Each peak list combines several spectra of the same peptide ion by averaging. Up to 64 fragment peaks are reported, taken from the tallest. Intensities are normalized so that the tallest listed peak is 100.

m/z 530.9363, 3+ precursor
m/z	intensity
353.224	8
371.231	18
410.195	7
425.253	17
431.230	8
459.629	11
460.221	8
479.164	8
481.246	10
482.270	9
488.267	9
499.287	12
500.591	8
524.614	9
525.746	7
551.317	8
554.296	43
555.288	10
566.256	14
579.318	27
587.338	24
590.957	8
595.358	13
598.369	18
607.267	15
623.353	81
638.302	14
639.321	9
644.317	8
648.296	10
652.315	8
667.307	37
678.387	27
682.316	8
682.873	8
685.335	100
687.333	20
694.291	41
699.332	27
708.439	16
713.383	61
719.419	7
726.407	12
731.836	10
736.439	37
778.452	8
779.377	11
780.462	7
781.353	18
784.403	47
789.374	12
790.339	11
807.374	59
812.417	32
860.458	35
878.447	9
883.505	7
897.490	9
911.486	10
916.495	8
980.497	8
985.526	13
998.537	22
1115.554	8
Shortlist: {"KDSFESLVMEHIR": "firm, 99%"}
Modifications: none
Elemental formula: C69H111N19O22S
Share of listed intensity explained: 36%
Order not fixed by the main ion series: D2-E5, H11-R13
Annotation: 685.335 (y5); 807.374 (b7); 784.403 (y6); 554.296 (y4); 694.291 (b6); 667.307 (y5-H2O); 425.253 (y3); 607.267 (b5); 789.374 (b7-H2O); 790.339 (b7-NH3); 779.377 (a7); 731.836 (y12++); 897.490 (y7); 460.221 (b4-H2O); 431.230 (internal SLVM); 479.164 (internal DSFE)

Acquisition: The sample was taken from Zea mays. Dissociation method: CID.